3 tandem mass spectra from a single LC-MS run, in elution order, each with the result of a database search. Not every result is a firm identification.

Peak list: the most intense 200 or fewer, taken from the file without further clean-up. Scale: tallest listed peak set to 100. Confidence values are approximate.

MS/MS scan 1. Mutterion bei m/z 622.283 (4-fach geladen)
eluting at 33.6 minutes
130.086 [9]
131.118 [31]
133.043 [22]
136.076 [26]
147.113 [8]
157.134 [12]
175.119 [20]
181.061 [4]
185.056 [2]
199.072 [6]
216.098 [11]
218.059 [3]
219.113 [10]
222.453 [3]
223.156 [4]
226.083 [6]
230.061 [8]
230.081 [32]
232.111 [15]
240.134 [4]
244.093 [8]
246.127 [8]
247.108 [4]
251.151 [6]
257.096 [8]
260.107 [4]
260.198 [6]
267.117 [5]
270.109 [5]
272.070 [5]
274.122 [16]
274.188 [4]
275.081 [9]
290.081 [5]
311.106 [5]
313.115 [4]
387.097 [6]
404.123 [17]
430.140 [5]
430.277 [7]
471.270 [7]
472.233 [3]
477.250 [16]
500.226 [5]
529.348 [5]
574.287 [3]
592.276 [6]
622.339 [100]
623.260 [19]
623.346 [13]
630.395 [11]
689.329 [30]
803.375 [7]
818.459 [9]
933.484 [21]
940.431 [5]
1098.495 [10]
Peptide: LC(cam)NEC(cam)VAGSFHLSAHNPDGC(cam)LK
Reliability: 0.90
Molecular formula: C103H160N32O34S3; From protein: Basement membrane-specific heparan sulfate proteoglycan core protein (HSPG2, F7DMY7); Residues: 924-945; Order not fixed by the main ion series: L1-C2, N3-L12, S13-A14, G19-C20
Peak labels: 130.086 y1-NH3; 133.043 immonium C(cam); 147.113 y1; 216.098 internal AGS; 246.127 a2; 260.198 y2; 270.109 internal PDG; 274.122 b2; 404.123 internal C(cam)NE; 430.140 internal PDGC(cam); 477.250 y4; 592.276 y5; 689.329 y6; 803.375 y7; 940.431 y8; 1098.495 y10

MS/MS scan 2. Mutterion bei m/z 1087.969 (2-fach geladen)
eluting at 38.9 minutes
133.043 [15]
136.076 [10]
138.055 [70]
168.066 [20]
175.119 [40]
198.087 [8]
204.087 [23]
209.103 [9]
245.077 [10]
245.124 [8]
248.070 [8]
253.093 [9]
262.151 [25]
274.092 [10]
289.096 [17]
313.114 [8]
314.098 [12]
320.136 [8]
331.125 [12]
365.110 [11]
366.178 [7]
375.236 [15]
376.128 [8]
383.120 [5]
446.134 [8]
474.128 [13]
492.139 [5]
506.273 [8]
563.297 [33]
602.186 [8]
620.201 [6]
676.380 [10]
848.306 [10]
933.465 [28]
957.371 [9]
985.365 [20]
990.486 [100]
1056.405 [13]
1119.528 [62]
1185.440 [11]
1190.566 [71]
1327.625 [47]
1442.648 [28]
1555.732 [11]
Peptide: EDSC(cam)QLDHAEGPC(cam)LGMISR
Reliability: 0.99
Molecular formula: C86H139N27O33S3; From protein: Protein AMBP (AMBP, A0A5F5PEG5); Residues: 228-246; Order not fixed by the main ion series: E1-D2, S3-C4, P12-C13
Peak labels: 133.043 immonium C(cam); 175.119 y1; 209.103 internal HA; 245.077 b2; 245.124 y2-NH3; 248.070 internal SC(cam); 253.093 internal DH; 262.151 y2; 289.096 internal C(cam)Q; 314.098 b3-H2O; 366.178 internal LDH; 375.236 y3; 376.128 internal SC(cam)Q; 474.128 b4-H2O; 492.139 b4; 506.273 y4; 563.297 y5; 602.186 b5-H2O; 620.201 b5; 676.380 y6; 848.306 b7; 933.465 y8; 957.371 a8; 985.365 b8; 990.486 y9; 1056.405 b9; 1119.528 y10; 1185.440 b10; 1190.566 y11; 1327.625 y12; 1442.648 y13; 1555.732 y14

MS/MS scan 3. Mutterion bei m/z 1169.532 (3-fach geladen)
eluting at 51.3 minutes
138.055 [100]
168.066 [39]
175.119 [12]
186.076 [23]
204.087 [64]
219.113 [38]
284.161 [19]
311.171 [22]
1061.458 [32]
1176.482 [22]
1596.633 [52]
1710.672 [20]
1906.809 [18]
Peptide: FALTSLVGPAGGDSEPTPVNPC(cam)YDGSHAC(cam)AMTAR
Reliability: 0.60
Other possibilities: none of these - 0.40
Peak labels: 175.119 y1; 219.113 b2; 311.171 internal PVN; 1061.458 y10; 1176.482 y11; 1596.633 y14; 1710.672 y15; 1906.809 y17

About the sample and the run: Sample source (organism): Equus caballus. Recorded for this sample: material: synovial fluid; health: osteoarthritis; extract: ProteoMiner low-abundance protein enrichment, on-bead tryptic digest. The digestion used trypsin. Acquired on Q Exactive.